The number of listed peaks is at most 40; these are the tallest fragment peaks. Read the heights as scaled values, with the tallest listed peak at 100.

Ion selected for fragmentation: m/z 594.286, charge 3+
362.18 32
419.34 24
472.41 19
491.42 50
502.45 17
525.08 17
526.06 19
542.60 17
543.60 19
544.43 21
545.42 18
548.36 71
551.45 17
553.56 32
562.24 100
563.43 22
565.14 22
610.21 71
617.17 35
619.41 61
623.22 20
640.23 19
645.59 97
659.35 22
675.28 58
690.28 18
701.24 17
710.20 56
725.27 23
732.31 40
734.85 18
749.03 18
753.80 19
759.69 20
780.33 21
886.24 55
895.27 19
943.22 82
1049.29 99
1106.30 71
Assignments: y3 at 362.18, y4 at 491.42, y5 at 562.24, y6 at 675.28, y8 at 895.27, b9 at 886.24, b10 at 943.22, b10 2+ at 472.41, b11 at 1106.30, b11 2+ at 553.56, b12 2+ at 610.21, b13 2+ at 645.59, b14 2+ at 710.20, b15 2+ at 753.80, b14-H2O 2+ at 701.24, y5 iso1 at 563.43
Likeliest peptide: [Carbamidomethyl]-AGLEQGSDAGYLAESQK
Confidence in the match: 0.30
Neutral mass: 1779.836 Da

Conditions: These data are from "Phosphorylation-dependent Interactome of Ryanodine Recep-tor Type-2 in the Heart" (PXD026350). Sample origin: Mus musculus. Proteolytic enzyme: trypsin. The fragmentation method was CID, and the measurements were made on LTQ Orbitrap Discovery. Expect fragment mass errors of up to 0.5 m/z.